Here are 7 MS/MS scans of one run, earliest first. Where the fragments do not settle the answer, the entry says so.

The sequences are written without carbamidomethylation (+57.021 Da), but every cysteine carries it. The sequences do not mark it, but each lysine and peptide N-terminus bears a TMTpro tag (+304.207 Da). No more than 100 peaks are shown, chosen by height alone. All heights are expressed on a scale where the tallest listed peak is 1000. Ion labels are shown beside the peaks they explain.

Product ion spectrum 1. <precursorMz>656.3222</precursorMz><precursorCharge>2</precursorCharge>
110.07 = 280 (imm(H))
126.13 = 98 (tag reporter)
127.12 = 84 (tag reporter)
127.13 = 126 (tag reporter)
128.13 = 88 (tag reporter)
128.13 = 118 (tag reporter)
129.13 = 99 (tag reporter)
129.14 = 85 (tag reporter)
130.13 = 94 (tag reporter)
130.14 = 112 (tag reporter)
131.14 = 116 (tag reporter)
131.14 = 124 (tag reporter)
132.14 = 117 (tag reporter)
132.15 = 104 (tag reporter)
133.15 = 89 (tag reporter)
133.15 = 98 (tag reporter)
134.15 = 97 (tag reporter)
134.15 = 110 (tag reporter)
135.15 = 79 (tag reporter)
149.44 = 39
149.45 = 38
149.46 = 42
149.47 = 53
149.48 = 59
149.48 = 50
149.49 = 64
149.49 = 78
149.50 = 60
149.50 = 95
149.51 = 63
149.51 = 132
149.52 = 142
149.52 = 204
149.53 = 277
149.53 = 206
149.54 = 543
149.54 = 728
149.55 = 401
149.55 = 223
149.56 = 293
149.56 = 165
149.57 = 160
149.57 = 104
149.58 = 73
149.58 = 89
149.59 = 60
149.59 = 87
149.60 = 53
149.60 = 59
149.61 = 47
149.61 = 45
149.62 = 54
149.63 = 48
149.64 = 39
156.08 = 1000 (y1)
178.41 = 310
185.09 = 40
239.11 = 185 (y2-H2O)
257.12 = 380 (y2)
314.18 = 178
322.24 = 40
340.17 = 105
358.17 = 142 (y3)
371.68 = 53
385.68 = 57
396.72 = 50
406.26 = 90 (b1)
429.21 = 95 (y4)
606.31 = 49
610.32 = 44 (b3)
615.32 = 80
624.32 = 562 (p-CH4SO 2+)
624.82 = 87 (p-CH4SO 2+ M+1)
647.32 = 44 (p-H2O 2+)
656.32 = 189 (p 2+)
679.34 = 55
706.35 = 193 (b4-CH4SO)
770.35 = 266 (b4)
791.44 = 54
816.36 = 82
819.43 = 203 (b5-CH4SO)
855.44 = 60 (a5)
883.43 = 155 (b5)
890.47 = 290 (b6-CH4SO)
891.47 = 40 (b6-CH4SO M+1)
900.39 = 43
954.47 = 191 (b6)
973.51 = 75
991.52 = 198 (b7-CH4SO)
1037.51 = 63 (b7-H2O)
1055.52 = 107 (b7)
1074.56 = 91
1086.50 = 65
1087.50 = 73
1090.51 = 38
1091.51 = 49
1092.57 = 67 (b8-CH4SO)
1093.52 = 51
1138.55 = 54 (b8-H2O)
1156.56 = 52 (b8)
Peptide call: TM(ox)GCLATTH
Confidence: very high
Formula: C47[13C]7H91N13[15N]2O18S2
Backbone bonds with an ion: 7 of 8

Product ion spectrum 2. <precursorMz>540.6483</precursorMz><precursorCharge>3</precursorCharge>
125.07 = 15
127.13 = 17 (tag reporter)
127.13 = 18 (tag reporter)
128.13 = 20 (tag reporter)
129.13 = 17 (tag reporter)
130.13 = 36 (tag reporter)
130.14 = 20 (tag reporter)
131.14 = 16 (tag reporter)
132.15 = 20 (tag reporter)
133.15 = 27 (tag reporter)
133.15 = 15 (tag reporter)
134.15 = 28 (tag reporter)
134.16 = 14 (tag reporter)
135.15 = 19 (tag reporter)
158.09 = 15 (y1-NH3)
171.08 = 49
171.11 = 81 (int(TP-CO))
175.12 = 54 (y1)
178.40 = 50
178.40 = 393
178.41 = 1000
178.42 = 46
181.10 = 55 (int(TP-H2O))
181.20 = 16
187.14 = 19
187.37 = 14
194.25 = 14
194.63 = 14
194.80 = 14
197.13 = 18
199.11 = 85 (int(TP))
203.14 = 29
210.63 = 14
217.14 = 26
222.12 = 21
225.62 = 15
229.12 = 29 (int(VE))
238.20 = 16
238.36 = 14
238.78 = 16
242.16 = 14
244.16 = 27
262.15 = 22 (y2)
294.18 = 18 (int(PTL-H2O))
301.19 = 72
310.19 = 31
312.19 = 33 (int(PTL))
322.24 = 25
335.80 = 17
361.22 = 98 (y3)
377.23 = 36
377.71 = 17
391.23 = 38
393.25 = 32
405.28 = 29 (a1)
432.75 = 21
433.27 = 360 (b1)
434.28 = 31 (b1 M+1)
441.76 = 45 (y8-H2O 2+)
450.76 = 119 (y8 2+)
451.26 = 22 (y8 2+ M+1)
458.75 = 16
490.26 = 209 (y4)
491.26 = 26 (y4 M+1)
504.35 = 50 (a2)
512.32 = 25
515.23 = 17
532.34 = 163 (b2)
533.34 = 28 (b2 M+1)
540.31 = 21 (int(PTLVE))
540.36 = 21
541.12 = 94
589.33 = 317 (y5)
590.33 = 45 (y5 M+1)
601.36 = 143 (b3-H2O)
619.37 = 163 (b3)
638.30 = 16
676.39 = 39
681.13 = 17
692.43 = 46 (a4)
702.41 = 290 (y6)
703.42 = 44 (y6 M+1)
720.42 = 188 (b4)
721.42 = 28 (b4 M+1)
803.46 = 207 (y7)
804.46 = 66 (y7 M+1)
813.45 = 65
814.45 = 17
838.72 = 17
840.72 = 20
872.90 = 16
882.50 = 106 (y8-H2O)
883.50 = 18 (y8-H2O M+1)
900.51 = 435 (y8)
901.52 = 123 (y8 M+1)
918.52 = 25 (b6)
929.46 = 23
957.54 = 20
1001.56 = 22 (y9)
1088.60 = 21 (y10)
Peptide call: QVSTPTLVEVSR
Confidence: very high
Formula: C64[13C]7H123N17[15N]2O23
Backbone bonds with an ion: 11 of 11

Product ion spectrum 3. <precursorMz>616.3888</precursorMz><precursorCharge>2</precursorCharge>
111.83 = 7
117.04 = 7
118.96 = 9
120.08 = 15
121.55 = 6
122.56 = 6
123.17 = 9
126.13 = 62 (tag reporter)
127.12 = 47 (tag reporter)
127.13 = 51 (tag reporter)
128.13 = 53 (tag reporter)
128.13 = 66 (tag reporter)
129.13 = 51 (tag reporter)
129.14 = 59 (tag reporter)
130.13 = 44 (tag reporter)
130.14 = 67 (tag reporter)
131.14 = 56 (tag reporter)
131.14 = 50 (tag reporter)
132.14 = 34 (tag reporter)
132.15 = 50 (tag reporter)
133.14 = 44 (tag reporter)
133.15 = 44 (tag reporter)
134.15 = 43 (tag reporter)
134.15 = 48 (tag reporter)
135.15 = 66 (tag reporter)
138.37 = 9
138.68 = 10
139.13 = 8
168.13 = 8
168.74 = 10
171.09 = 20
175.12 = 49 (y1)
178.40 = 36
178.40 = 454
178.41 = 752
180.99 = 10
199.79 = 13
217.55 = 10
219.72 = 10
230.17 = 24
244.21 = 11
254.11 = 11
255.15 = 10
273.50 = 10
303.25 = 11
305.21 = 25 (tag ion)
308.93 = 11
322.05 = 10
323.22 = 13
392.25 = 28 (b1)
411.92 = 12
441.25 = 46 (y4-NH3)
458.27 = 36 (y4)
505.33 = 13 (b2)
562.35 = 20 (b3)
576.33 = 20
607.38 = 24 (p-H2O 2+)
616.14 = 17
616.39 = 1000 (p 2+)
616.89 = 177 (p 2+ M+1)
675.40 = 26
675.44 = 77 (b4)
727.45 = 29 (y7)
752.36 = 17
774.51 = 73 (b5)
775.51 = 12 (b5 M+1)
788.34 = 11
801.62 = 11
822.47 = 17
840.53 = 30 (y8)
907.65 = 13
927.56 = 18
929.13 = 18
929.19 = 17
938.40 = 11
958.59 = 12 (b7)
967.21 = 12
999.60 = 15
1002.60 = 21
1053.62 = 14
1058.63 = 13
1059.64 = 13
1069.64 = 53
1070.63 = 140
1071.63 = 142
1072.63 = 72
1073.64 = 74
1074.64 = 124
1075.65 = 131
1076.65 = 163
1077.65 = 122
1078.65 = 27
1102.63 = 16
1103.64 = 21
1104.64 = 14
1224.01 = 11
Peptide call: SIGIVPSVR
Confidence: high
Formula: C49[13C]7H99N13[15N]2O15
Backbone bonds with an ion: 7 of 8

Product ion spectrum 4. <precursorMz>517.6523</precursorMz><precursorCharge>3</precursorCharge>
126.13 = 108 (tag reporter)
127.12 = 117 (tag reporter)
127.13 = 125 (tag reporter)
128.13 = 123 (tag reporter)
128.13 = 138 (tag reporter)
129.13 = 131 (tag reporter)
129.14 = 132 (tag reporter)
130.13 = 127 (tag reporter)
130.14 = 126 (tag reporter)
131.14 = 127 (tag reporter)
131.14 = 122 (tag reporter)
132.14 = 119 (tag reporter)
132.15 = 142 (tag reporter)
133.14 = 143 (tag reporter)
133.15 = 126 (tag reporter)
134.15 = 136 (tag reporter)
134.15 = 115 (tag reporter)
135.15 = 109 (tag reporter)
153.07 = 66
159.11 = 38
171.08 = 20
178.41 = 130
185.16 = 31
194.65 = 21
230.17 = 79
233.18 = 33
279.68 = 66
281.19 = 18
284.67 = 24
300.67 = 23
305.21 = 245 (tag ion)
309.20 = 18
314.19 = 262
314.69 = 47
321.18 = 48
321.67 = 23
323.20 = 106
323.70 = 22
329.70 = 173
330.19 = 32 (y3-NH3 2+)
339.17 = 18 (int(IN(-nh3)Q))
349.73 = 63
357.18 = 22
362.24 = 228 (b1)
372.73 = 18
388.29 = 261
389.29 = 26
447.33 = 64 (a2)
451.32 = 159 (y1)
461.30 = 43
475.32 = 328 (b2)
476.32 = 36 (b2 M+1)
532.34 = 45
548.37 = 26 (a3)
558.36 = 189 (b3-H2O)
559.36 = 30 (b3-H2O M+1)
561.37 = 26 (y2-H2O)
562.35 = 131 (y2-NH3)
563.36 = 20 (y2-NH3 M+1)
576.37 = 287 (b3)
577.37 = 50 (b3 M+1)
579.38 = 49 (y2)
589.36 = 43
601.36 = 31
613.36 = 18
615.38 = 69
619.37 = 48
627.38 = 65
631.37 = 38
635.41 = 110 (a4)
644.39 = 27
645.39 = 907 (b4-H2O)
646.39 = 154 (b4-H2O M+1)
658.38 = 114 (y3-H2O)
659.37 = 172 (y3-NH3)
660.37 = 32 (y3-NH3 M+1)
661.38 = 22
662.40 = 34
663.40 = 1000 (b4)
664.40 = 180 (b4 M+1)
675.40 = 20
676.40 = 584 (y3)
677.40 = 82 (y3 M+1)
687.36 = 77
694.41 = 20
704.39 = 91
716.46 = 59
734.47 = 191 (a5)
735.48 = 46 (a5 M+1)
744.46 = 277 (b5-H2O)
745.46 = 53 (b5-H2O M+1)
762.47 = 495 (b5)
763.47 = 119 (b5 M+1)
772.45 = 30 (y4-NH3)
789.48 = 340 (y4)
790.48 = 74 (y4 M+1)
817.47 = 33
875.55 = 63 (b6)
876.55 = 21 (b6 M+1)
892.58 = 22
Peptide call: GLTSVIN(-nh3)QK
Confidence: moderate

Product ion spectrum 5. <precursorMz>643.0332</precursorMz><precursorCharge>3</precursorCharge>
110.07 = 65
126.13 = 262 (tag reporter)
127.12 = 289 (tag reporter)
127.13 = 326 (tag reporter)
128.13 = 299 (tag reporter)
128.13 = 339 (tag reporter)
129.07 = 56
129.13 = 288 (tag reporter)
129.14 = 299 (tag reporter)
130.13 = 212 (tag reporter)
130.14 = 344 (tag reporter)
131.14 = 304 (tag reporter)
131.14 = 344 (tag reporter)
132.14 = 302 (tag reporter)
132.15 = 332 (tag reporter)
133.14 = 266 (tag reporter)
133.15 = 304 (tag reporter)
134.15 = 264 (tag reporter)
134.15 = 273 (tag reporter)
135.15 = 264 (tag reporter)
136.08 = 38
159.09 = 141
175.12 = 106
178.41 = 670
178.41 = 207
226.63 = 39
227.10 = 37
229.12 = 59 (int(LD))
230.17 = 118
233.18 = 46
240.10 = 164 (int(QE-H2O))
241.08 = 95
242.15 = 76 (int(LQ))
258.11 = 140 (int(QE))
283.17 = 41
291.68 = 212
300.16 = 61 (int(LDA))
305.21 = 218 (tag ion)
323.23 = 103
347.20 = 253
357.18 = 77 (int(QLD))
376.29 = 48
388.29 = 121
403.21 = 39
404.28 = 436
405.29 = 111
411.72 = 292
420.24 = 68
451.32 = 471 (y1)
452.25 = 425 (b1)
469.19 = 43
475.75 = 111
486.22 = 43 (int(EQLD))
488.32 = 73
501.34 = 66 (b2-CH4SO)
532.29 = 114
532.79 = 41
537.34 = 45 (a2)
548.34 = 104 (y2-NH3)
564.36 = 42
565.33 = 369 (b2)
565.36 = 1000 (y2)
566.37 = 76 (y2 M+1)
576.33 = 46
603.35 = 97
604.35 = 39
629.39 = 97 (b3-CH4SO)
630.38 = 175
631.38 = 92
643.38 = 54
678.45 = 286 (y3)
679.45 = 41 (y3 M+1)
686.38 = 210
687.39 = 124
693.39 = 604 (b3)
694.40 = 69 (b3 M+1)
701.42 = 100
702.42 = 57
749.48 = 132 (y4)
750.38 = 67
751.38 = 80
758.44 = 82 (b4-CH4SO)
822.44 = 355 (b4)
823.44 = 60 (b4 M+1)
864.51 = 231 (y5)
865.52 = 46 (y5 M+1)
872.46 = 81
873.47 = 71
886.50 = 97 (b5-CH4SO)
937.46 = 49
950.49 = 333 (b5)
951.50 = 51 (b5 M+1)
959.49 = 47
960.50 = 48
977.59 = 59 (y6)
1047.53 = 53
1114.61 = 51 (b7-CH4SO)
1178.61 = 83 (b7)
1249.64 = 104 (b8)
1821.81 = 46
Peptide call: M(ox)LQEQLDAINK
Confidence: very high
Formula: C71[13C]14H145N17[15N]4O26S
Backbone bonds with an ion: 10 of 10

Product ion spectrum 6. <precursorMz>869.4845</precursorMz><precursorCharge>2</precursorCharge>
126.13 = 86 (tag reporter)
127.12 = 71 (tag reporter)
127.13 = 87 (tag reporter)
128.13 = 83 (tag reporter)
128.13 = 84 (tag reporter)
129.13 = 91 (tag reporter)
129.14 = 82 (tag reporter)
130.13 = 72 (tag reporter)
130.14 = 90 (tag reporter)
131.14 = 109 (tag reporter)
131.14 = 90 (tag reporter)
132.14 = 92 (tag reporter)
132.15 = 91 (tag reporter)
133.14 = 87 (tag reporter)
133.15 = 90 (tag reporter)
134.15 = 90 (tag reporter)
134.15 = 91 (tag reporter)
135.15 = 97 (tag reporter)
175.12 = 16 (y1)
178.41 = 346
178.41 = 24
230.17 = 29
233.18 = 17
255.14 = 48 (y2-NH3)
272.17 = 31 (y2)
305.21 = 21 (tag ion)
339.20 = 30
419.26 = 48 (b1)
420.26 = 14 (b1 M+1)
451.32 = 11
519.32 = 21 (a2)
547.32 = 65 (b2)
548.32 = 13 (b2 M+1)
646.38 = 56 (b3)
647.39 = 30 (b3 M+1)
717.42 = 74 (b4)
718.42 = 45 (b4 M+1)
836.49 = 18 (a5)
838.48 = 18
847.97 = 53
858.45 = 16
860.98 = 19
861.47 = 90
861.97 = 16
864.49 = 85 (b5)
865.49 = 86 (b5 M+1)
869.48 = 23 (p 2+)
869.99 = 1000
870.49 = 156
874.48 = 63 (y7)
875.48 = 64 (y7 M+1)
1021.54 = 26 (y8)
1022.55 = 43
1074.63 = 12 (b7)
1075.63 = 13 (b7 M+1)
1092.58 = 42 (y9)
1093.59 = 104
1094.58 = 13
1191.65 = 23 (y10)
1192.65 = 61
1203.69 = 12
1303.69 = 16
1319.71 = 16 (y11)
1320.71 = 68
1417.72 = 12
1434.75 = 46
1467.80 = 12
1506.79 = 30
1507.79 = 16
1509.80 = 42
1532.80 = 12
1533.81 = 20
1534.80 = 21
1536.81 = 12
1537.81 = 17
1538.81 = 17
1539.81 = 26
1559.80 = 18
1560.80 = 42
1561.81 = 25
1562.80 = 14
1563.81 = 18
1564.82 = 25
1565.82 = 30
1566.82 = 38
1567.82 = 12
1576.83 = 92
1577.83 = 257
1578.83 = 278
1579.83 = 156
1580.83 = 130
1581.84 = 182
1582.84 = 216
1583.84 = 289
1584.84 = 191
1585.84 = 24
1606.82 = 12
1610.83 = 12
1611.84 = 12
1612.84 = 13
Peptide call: NQVAFPLQYTPR
Confidence: very high
Formula: C74[13C]7H125N19[15N]2O21
Backbone bonds with an ion: 8 of 11

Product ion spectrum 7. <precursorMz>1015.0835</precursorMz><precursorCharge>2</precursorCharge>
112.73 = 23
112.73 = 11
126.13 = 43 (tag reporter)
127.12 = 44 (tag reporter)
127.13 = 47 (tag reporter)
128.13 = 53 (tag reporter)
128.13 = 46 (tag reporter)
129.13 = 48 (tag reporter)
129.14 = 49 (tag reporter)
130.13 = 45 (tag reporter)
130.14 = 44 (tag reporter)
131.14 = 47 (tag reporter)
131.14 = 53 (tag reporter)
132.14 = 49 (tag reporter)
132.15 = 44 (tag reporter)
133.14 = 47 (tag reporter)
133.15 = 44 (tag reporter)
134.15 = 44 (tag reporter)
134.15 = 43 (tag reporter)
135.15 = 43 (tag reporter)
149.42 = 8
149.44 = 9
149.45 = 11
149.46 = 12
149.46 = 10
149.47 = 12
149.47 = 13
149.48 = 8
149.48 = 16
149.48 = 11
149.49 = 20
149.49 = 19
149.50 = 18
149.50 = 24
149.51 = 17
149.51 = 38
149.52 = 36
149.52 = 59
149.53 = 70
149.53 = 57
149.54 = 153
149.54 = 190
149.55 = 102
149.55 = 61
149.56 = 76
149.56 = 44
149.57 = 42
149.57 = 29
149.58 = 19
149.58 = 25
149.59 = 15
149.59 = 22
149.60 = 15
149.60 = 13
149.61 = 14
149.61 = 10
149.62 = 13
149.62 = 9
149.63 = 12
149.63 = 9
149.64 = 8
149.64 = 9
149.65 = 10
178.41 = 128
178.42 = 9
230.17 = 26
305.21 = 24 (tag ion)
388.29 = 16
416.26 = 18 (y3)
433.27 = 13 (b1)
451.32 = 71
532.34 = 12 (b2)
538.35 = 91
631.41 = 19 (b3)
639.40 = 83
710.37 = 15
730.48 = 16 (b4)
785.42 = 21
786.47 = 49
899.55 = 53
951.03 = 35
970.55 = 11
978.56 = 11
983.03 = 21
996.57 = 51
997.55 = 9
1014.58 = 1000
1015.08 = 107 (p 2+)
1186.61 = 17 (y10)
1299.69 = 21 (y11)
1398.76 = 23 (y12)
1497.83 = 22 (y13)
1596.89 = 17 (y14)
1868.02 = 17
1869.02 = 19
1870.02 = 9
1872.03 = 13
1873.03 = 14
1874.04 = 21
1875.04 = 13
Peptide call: QVVVLTNTPLEDQLR
Confidence: moderate

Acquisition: Source organism: Homo sapiens. The sample: strain: HCT116; material: cell lysate; extract: soluble fraction after 48-58 °C heat gradient; multiplexed treatments: water control, O-acetyl-ADP-ribose, ADP-ribose, nicotinamide, NAD, AMP (1 mM each). The peptides come from proteins digested with trypsin. Instrument = Orbitrap Fusion Lumos; fragmentation = HCD.